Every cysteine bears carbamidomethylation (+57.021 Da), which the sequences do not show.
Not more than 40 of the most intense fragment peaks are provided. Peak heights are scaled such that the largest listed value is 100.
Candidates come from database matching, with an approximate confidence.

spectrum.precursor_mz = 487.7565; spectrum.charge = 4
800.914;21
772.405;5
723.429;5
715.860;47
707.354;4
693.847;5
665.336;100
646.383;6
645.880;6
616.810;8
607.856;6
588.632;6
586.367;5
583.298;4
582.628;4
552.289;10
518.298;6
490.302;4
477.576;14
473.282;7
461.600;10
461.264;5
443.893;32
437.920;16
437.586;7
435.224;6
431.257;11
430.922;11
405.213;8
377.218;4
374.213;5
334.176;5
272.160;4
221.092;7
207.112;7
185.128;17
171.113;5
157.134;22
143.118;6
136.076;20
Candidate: LAYGITPENEHHLVAQR (almost certain)
Modifications: none; Chemical formula: C86H134N26O26; Mass error: +0.3 ppm; Intensity explained: 80%; Observed mass: 1946.997 Da
Fragment ions: immonium Y = 136.076, internal GI-CO = 143.118, a2+ = 157.134, internal GI = 171.113, b2+ = 185.128, internal YG = 221.092, internal GIT = 272.160, internal YGI = 334.176, y3+ = 374.213, a4+ = 377.218, b4+ = 405.213, internal YGIT = 435.224, y11+++ = 443.893, y4+ = 473.282, y12+++ = 477.576, a5+ = 490.302, b5+ = 518.298, y9++ = 552.289, y5+ = 586.367, y15+++ = 588.632, y10++ = 616.810, y11++ = 665.336, y12-NH3++ = 707.354, y12++ = 715.860, y6+ = 723.429, y13++ = 772.405, y14++ = 800.914

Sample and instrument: The sample: run type: standard. Fragmentation | HCD. Material: synthetic peptides.